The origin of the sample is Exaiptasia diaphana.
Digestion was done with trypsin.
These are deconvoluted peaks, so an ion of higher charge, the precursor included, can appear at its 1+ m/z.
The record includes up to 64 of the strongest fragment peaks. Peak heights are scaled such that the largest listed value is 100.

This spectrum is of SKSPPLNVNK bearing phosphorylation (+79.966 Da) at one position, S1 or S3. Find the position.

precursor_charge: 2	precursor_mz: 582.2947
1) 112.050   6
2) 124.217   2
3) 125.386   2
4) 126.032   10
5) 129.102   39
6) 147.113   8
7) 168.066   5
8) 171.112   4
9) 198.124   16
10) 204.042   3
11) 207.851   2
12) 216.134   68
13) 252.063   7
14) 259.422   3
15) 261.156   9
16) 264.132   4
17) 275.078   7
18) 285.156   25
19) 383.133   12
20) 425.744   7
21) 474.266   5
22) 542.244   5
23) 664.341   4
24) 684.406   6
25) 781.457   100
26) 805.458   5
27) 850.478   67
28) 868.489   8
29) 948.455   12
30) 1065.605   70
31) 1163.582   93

The residue carrying it is S3: SKS(+79.97)PPLNVNK. b2 at 216.134 and y8 at 948.455: consistent with S3, not with S1.

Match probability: 99%
Peak annotations: y1 147.113, y2 261.156, y4 474.266, y6 684.406, y7 781.457, y8 948.455, b2 216.134, b3 383.133, y1-H2O 129.102, y8-H3PO4 850.478, y8-H3PO4^2 425.744, b2-H2O 198.124, b3-H3PO4 285.156, b8-H3PO4 805.458, precursor 1163.582